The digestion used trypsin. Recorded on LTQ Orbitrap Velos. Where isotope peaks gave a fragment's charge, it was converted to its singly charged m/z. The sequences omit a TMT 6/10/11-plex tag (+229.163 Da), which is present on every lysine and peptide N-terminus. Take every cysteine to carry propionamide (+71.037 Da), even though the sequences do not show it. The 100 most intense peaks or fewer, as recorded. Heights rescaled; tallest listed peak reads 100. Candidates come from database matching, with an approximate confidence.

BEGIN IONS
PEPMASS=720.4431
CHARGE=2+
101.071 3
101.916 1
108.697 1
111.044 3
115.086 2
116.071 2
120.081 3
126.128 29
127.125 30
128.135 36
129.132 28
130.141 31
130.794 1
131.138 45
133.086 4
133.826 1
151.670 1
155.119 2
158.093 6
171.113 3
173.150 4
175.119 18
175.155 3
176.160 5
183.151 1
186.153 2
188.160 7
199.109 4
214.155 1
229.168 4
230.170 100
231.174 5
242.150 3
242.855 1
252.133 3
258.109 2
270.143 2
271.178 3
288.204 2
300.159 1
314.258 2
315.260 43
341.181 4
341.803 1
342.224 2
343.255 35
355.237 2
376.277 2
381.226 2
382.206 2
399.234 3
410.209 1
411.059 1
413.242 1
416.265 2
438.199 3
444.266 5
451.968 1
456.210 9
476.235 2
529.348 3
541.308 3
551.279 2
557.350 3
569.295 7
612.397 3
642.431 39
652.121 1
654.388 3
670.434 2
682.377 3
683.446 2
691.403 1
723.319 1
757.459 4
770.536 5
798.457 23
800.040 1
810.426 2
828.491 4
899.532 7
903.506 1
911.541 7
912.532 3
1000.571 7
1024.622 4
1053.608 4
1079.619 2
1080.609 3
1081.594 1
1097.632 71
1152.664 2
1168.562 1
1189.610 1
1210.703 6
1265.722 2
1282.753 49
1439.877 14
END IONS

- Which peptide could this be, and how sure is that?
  {"LPTAADLLQIR": 0.99}

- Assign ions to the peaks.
  101.071 is immonium Q; 126.128 is reporter; 127.125 is reporter; 128.135 is reporter; 129.132 is reporter; 130.141 is reporter; 131.138 is reporter; 158.093 is y1-NH3; 171.113 is internal PT-CO; 175.119 is y1; 199.109 is internal PT; 214.155 is internal LQ-CO; 230.170 is tag ion; 231.174 is tag ion M+1; 242.150 is internal LQ; 252.133 is internal PTA-H2O; 258.109 is internal AAD; 270.143 is internal PTA; 271.178 is y2-NH3; 288.204 is y2; 315.260 is a1; 341.181 is internal PTAA; 343.255 is b1; 355.237 is internal LLQ; 399.234 is y3-NH3; 413.242 is internal ADLL; 416.265 is y3; 456.210 is internal PTAAD; 529.348 is y4; 569.295 is internal PTAADL; 612.397 is b4; 642.431 is y5; 757.459 is y6; 798.457 is b6; 828.491 is y7; 899.532 is y8; 911.541 is b7; 1000.571 is y9; 1024.622 is b8; 1079.619 is y10-H2O; 1080.609 is y10-NH3; 1097.632 is y10; 1439.877 is precursor

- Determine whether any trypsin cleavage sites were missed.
  No site was missed.